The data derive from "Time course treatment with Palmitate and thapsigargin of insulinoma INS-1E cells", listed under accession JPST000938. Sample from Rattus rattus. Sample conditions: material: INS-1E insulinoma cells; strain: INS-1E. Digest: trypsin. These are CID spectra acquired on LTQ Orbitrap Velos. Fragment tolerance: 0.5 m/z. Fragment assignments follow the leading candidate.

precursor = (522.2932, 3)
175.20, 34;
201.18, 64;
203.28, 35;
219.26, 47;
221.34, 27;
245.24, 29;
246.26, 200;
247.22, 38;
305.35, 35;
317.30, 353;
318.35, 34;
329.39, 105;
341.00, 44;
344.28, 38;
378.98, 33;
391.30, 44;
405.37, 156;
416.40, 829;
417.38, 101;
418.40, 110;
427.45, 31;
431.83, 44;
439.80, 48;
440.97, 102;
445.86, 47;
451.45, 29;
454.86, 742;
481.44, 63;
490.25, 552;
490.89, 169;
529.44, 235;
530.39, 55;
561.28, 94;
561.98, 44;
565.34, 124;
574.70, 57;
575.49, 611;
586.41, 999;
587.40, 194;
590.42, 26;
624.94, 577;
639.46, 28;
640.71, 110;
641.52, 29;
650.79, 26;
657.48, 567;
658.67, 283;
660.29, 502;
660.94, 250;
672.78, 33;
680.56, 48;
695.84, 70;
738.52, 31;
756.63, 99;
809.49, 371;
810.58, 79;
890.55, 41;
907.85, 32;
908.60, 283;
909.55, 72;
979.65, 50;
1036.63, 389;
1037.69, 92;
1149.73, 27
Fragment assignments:
| m/z | ion |
|---|---|
| 175.20 | y1 |
| 246.26 | y2 |
| 317.30 | y3 |
| 416.40 | y4 |
| 529.44 | y5 |
| 586.41 | y6 |
| 657.48 | y7 |
| 329.39 | y7^2+ |
| 756.63 | y8 |
| 378.98 | y8^2+ |
| 418.40 | b1 |
| 680.56 | b3 |
| 809.49 | b4 |
| 405.37 | b4^2+ |
| 908.60 | b5 |
| 454.86 | b5^2+ |
| 979.65 | b6 |
| 490.25 | b6^2+ |
| 1036.63 | b7 |
| 1149.73 | b8 |
| 575.49 | b8^2+ |
| 624.94 | b9^2+ |
| 660.29 | b10^2+ |
| 890.55 | b5-H2O |
| 481.44 | b6-H2O^2+ |
| 565.34 | b2 or y11-H2O^2+ |
| 417.38 | y4 isotope |
| 530.39 | y5 isotope |
| 587.40 | y6 isotope |
| 658.67 | y7 isotope |
| 810.58 | b4 isotope |
| 909.55 | b5 isotope |
| 1037.69 | b7 isotope |
Ranked matches:
1. (itraq8)-LM(ox)DEVAGIVAAR: 99%
Modified residues: an iTRAQ 8-plex tag on the N-terminus and oxidation on M2 | Precursor error: -1.3 ppm | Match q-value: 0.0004 | Precursor neutral mass: 1563.858 Da